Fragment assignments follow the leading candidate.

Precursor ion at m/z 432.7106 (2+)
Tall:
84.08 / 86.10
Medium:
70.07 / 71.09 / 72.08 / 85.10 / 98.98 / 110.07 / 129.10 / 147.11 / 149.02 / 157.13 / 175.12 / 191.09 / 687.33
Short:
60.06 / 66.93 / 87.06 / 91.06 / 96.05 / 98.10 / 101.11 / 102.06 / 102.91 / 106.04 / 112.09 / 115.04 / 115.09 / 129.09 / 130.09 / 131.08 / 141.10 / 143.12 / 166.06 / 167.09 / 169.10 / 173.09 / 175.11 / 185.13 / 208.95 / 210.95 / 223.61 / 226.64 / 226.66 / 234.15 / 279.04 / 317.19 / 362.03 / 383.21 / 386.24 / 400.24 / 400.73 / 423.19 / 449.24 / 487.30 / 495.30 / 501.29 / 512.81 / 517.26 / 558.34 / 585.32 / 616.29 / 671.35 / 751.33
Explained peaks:
147.11	y1 +K
423.19	y3 +M(ox)E
751.33	y6 +AEQ
185.13	b2 +IA
129.10	y1-18
130.09	y1-17
616.29	y5-64
687.33	y6-64
157.13	a2
84.08	immonium K-17
86.10	immonium L/I
101.11	immonium K
102.06	immonium E
Putative peptide: IAEQM(ox)EK, 0.95
Chemical formula: C35H61N9O14S | Calculated monoisotopic mass: 863.4059 Da | Intensity explained: 49% | Backbone bonds with an ion: 4 of 6 | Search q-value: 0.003 | Measured neutral mass: 863.407 Da | Order not shown by the fragments: E3-Q4, M5-E6

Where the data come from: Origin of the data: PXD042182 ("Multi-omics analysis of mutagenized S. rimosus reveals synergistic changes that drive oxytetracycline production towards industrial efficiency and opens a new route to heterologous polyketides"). Source species: Streptomyces rimosus subsp. rimosus. Glass-bead lysis in ammonium bicarbonate, trifluoroethanol, DTT/iodoacetamide, trypsin digestion, SepPak cleanup; nanoLC C18 67 min gradient on Q Exactive Plus, data-dependent top 10 HCD; MaxQuant label-free quantification. Experimental condition: material: cells. The digesting enzyme was trypsin. These are deconvoluted peaks, so an ion of higher charge, the precursor included, can appear at its 1+ m/z.